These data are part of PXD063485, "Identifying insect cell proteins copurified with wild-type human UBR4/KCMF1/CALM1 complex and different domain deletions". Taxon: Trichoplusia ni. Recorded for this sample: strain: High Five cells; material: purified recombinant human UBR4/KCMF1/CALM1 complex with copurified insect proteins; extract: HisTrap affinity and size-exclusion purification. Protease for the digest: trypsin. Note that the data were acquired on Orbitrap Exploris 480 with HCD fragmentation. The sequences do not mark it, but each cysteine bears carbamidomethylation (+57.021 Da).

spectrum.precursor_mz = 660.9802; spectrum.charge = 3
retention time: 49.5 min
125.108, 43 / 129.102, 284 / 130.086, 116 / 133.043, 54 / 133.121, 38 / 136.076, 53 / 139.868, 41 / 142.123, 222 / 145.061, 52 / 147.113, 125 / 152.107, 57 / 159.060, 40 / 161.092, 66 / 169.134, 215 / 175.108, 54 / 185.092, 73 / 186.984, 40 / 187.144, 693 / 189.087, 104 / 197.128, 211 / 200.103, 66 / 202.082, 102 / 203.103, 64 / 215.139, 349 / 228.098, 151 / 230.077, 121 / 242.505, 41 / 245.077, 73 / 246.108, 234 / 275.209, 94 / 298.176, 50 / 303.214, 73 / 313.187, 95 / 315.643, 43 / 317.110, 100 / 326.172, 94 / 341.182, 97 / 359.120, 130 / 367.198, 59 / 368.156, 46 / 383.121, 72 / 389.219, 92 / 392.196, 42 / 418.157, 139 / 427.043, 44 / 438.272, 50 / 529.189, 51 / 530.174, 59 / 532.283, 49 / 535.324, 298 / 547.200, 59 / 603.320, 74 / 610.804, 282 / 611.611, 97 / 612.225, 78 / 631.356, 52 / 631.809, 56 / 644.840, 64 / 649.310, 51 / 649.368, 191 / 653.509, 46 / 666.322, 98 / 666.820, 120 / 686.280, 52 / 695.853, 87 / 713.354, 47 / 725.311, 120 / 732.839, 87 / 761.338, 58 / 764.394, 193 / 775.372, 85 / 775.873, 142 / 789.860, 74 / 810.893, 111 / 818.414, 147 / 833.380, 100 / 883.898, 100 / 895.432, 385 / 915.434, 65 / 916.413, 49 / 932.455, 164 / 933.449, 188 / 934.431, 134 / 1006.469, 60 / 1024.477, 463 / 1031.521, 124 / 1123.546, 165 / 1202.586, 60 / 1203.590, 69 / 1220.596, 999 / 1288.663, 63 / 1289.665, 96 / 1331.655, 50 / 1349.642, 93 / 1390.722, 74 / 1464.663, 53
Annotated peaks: 147.11 (y1 +K), 275.21 (y2 +K), 438.27 (y3 +Y), 535.32 (y4 +P), 649.37 (y5 +N), 764.39 (y6 +D), 895.43 (y7 +M), 1024.48 (y8 +E), 1123.55 (y9 +V), 1220.60 (y10 +P), 610.80 (y10²⁺), 1349.64 (y11 +E), 1464.66 (y12 +D), 732.84 (y12²⁺), 789.86 (y13²⁺ +N), 833.38 (y14²⁺ +S), 883.90 (y15²⁺ +T), 934.43 (y16²⁺ +T), 215.14 (b2 +IT), 761.34 (b7), 129.10 (y1-H2O), 130.09 (y1-NH3), 1006.47 (y8-H2O), 1202.59 (y10-H2O), 666.32 (y11-H2O²⁺), 197.13 (b2-H2O), 298.18 (b3-H2O), 187.14 (a2), 161.09 (internal TS-CO), 175.11 (internal TT-CO), 185.09 (internal TT-H2O), 189.09 (internal TS), 202.08 (internal SN), 203.10 (internal TT), 230.08 (internal ND), 245.08 (internal DE), 317.11 (internal SND), 326.17 (internal EPV), 359.12 (internal NDE), 389.22 (internal PYK), 418.16 (internal TSND), 686.28 (internal PVEMDN), 136.08 (imm(Y)), 666.82 (y11-H2O²⁺ isotope), 1203.59 (y10-H2O isotope)
Peptide: ITTSNDEPVEMDNPYKK, probability 99%
Mods: none | Chemical formula: C84H133N21O32S | Theoretical neutral mass: 1979.9146 Da | Precursor mass error: +2.1 ppm | Matched intensity: 64% | Backbone bonds with an ion: 16 of 16 | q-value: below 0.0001 | Protein: 28S ribosomal protein S18c, mitochondrial (LOC113494957, A0A7E5VLY6) | Protein positions: 31-47 | Organism: Trichoplusia ni | Neutral mass: 1979.919 Da | Residues whose order the peaks leave open: none